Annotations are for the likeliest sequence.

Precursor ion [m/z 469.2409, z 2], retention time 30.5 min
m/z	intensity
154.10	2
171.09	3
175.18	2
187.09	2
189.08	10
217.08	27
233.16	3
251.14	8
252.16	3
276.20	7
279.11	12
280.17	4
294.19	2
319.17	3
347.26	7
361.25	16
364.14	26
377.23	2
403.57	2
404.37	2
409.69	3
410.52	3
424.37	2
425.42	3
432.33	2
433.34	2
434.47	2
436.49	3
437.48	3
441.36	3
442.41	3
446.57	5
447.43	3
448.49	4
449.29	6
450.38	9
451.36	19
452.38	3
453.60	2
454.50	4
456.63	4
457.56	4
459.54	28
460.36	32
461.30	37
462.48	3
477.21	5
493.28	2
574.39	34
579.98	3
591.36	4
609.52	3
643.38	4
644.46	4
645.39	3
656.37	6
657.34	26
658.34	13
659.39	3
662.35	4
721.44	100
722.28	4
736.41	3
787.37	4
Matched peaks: 175.18 (y1), 276.20 (y2), 347.26 (y3), 461.30 (y4), 574.39 (y5), 721.44 (y6), 361.25 (y6^2+), 217.08 (b2), 364.14 (b3), 477.21 (b4), 591.36 (b5), 662.35 (b6), 189.08 (a2), 449.29 (a4), 460.36 (prec-18^2+), 462.48 (y4 iso1), 722.28 (y6 iso1)
Likeliest peptide: SEFINATR
Posterior probability: 99%
Other candidates: none
Modified residues: none | Molecular formula: C40H64N12O14 | Precursor mass error: +0.8 ppm | Cleavages seen: 6 of 7 | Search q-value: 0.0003 | Protein's organism: Clostridioides difficile | Observed mass: 936.467 Da | Stretches of unproven order: S1-E2

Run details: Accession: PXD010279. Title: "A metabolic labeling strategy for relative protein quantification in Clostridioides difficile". In terms of species, the sample is from Clostridioides difficile 630. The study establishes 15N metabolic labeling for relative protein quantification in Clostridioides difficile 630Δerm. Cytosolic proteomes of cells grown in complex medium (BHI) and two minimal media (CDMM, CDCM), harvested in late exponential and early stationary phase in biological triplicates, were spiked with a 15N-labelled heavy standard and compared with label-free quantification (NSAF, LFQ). Experimental condition: strain: 630Δerm; material: cells; extract: cytosolic protein fraction; medium: brain heart infusion (BHI) complex medium; time: late exponential phase; internal standard: 15N-labelled cells grown on 15N-CDCM. Digested with trypsin. The mass spectrometer used was LTQ Orbitrap Velos, with CID as the fragmentation method. Fragments were measured at unit resolution, so match them within 0.5 m/z.